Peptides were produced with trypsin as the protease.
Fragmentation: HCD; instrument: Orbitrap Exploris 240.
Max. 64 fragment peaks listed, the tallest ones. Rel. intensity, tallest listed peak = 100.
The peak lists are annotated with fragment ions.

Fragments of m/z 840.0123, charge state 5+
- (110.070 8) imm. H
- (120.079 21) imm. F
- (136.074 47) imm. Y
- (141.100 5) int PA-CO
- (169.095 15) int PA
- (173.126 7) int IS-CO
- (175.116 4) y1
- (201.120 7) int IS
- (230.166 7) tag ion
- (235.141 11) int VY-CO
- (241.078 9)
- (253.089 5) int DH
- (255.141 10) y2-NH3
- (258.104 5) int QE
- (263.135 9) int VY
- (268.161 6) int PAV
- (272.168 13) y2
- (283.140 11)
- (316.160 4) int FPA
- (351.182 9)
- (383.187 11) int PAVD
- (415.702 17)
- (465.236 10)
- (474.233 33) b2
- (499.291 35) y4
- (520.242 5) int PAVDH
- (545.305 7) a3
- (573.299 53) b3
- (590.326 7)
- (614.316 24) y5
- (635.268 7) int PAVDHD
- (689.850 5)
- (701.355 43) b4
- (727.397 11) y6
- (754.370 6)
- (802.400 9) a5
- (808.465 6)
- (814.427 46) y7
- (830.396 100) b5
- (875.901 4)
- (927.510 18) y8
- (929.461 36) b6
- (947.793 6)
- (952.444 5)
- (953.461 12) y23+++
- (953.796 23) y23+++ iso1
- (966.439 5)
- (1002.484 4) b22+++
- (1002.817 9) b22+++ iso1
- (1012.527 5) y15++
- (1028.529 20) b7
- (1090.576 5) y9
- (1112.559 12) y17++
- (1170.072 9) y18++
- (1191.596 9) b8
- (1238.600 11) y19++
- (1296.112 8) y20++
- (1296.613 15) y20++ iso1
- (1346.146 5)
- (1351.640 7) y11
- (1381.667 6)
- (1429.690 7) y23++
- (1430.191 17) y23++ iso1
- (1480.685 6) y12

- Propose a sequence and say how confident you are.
    [TMT6plex]-DEVQEVVYFPAVDHDAESK[TMT6plex]VEC[Carbamidomethyl]TYISIDQVPR (very strong)

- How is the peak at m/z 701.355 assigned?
  mz=701.355; ion=b4; description=the first 4 residues (DEVQ), charge 1+